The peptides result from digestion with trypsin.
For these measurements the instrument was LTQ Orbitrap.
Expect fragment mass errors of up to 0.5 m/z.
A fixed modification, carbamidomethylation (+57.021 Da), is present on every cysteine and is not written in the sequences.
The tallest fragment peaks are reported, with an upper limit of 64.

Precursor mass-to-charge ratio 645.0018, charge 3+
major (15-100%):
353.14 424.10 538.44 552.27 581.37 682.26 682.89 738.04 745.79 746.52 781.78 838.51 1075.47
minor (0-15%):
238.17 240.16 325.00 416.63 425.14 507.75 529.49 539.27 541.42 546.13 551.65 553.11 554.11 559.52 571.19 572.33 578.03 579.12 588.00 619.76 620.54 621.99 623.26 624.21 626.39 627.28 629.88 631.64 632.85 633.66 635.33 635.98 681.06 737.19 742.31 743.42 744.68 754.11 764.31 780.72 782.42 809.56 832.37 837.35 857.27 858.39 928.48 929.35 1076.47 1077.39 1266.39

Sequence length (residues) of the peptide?
It has 18 residues.

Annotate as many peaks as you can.
552.27 -> y6 | 507.75 -> y10²⁺ | 581.37 -> y11²⁺ | 682.26 -> y13²⁺ | 746.52 -> y14²⁺ | 781.78 -> y15²⁺ | 838.51 -> y16²⁺ | 559.52 -> y16³⁺ | 353.14 -> b3-H2O | 424.10 -> b4-H2O | 623.26 -> b6-H2O | 553.11 -> y6+i

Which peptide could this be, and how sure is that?
EQLAQAMFDHIPVGVGSK[Label:13C(6)], probability 0.99